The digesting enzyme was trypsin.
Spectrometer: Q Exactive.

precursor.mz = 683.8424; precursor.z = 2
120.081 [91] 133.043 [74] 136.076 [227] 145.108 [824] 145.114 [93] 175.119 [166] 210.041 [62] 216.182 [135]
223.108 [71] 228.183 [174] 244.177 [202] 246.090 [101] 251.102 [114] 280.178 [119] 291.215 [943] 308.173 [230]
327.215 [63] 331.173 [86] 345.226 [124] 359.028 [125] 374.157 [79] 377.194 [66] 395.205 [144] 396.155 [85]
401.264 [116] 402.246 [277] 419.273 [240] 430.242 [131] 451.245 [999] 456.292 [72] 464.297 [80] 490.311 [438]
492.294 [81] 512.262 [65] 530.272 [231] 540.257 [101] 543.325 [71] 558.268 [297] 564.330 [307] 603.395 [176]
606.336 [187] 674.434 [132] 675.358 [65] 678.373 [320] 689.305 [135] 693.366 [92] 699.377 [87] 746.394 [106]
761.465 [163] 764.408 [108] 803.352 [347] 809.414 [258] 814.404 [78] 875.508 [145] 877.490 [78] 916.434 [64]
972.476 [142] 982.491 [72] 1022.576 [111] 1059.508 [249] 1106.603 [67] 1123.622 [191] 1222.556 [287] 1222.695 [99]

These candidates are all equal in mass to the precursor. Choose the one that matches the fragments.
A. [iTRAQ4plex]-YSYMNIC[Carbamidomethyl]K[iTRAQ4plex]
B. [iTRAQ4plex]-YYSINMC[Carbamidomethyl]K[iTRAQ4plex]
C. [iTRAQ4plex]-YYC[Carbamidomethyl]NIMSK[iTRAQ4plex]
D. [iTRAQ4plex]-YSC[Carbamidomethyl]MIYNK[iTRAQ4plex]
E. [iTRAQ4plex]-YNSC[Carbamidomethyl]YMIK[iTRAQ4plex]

Answer: A

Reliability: very high
What each peak is: 291.215 = y1 +K[iTRAQ4plex]; 451.245 = y2 +C[Carbamidomethyl]; 564.330 = y3 +I; 678.373 = y4 +N; 809.414 = y5 +M; 972.476 = y6 +Y; 1059.508 = y7 +S; 308.173 = b1 +[iTRAQ4plex]-Y; 395.205 = b2 +S; 558.268 = b3 +Y; 689.305 = b4 +M; 803.352 = b5 +N; 916.434 = b6 +I; 331.173 = y4-NH3²⁺; 377.194 = b2-H2O; 540.257 = b3-H2O; 280.178 = a1; 530.272 = a3; 223.108 = internal SY-CO; 246.090 = internal MN; 251.102 = internal SY; 133.043 = immonium C(cam); 136.076 = immonium Y; 145.108 = tag ion